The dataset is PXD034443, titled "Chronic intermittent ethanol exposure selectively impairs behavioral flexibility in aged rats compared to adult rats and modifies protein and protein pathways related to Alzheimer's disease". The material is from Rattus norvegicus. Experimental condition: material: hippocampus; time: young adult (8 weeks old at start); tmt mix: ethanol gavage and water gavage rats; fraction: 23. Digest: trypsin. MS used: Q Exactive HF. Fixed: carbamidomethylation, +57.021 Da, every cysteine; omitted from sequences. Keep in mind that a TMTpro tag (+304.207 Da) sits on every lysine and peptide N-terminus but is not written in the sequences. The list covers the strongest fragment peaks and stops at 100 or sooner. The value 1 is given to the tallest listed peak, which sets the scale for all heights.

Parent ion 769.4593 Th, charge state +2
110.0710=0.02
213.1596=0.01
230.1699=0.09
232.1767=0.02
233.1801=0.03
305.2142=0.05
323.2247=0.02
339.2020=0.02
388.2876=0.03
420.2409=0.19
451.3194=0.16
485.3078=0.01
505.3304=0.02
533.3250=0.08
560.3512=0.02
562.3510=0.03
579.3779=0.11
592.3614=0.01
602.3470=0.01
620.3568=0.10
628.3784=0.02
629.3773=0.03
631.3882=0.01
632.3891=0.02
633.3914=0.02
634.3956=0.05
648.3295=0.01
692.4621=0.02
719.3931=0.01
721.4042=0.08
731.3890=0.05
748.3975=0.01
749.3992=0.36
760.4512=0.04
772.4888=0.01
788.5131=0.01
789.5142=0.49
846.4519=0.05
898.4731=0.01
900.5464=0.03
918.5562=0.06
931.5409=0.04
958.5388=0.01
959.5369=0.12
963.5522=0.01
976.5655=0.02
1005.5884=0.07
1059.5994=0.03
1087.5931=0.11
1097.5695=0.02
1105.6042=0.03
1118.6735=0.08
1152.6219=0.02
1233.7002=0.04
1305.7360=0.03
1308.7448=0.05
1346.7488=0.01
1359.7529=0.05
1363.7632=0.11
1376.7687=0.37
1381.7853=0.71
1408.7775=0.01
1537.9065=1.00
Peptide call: DLSEPLQK (confidence 99%)
Modified residues: only the fixed ones | Elemental formula: C56[13C]14H118N12[15N]4O21 | Calculated monoisotopic mass: 1536.9009 Da | Mass error: +2.1 ppm | Share of listed intensity explained: 64% | Bond coverage: 7 of 7 | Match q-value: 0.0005 | Observed mass: 1536.904 Da | Residues whose order the peaks leave open: none
Fragment annotation: 451.3194 = y1, 579.3779 = y2, 692.4621 = y3, 789.5142 = y4, 918.5562 = y5, 1005.5884 = y6, 1118.6735 = y7, 420.2409 = b1, 533.3250 = b2, 620.3568 = b3, 749.3992 = b4, 846.4519 = b5, 959.5369 = b6, 1087.5931 = b7, 562.3510 = y2-NH3, 772.4888 = y4-NH3, 900.5464 = y5-H2O, 602.3470 = b3-H2O, 731.3890 = b4-H2O, 505.3304 = a2, 592.3614 = a3, 721.4042 = a4, 931.5409 = a6, 1059.5994 = a7, 760.4512 = precursor-H2O^2+, 1537.9065 = precursor, 339.2020 = internal PLQ, 305.2142 = intact tag